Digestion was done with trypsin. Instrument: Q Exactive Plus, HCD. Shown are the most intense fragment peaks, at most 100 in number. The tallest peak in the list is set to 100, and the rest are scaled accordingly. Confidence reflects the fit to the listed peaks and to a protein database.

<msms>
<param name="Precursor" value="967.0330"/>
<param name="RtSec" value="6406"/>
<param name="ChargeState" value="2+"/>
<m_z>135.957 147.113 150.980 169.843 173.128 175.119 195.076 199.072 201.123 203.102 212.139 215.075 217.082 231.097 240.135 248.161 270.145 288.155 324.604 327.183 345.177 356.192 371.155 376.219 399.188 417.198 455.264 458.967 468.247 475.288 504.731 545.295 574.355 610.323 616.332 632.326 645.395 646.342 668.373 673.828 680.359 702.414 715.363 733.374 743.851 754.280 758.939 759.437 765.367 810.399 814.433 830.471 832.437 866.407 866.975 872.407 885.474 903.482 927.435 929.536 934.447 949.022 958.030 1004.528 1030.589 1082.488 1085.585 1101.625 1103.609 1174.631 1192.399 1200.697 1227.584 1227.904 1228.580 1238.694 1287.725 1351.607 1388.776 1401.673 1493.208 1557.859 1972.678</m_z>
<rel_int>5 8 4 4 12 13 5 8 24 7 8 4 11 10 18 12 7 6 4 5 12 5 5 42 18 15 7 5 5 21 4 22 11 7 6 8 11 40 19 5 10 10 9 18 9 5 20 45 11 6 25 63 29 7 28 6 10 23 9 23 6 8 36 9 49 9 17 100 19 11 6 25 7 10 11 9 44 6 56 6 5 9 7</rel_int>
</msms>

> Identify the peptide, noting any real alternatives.
SLSEKTSVATVAGGAVVGATK
Confidence: almost certain
Lower-ranked matches: nothing close

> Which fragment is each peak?
147.113 (y1+), 173.128 (a2+), 199.072 (internal SE-H2O), 201.123 (b2+), 217.082 (internal SE), 248.161 (y2+), 270.145 (b3-H2O+), 288.155 (b3+), 345.177 (internal SEK), 376.219 (y4+), 399.188 (b4-H2O+), 417.198 (b4+), 475.288 (y5+), 545.295 (b5+), 574.355 (y6+), 616.332 (b13++), 645.395 (y7+), 646.342 (b6+), 680.359 (b15++), 702.414 (y8+), 715.363 (b7-H2O+), 733.374 (b7+), 758.939 (y17++), 759.437 (y9+), 814.433 (b8-H2O+), 830.471 (y10+), 832.437 (b8+), 866.975 (y19++), 885.474 (b9-H2O+), 903.482 (b9+), 929.536 (y11+), 958.030 (p-H2O++), 1004.528 (b10+), 1030.589 (y12+), 1085.585 (b11-H2O+), 1101.625 (y13+), 1174.631 (b12+), 1200.697 (y14+), 1287.725 (y15+), 1388.776 (y16+), 1557.859 (b17+)

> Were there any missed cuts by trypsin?
1 missed, following K5.

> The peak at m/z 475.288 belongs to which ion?
m/z 475.288 is due to y5+, that is, the last 5 residues (VGATK), charge 1+.